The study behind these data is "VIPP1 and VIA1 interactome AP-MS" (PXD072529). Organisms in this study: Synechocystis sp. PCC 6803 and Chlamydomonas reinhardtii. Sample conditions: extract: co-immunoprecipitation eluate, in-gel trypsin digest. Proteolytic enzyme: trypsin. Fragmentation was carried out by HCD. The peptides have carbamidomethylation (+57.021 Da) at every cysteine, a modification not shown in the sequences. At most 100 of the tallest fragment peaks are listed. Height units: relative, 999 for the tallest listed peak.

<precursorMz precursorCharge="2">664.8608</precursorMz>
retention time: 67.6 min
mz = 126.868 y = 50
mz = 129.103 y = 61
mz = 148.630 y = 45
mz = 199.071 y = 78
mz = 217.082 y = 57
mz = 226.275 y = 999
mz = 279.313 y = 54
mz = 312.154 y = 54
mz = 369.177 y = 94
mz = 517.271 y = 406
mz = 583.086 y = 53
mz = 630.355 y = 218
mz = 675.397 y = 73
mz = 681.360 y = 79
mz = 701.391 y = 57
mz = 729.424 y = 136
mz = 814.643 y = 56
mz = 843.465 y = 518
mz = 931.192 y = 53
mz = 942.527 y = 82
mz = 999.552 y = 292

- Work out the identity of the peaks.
  - b2-H2O, 199.07
- b2, 217.08
- b3-H2O, 312.15
- b4-H2O, 369.18
- y5, 517.27
- y6, 630.36
- b7-H2O, 681.36
- y7, 729.42
- y8, 843.47
- y9, 942.53
- y10, 999.55

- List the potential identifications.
  ESLGVNVLPASSR
P(correct): 99%